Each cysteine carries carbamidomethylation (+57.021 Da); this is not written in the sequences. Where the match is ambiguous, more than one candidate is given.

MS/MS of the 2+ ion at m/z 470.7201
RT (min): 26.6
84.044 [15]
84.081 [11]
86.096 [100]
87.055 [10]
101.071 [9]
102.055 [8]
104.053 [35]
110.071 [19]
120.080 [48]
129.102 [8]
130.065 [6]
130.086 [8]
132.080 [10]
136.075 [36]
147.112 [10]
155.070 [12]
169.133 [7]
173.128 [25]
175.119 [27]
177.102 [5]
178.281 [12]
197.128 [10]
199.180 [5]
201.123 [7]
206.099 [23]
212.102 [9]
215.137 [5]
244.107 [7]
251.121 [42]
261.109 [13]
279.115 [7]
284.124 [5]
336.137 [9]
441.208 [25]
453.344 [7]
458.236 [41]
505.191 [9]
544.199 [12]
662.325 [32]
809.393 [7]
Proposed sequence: MFGFPGER, probability 98%
Modified residues: none | Matched intensity: 43% | Bonds covered: 5 of 7 | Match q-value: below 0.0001 | Protein match: Lysyl oxidase homolog 2 (LOXL2, Q9Y4K0) | Taxon: Homo sapiens | Measured neutral mass: 939.426 Da | Termini: one end was not made by the enzyme
Ion assignments:
120.080 → Imm-F
251.121 → a2
458.236 → y4
104.053 → Imm-M
662.325 → y6
175.119 → y1
441.208 → y4-NH3
84.044 → Imm-E-H2O
336.137 → b3
102.055 → Imm-E
809.393 → y7
279.115 → b2
284.124 → int. PGE

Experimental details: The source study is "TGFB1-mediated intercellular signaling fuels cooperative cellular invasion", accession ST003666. Derived from Homo sapiens. Experimental condition: material: conditioned medium; strain: follower subpopulation. The digest was prepared with trypsin. For these measurements the instrument was Thermo Orbitrap Fusion Lumos Tribrid and fragmentation was done by HCD.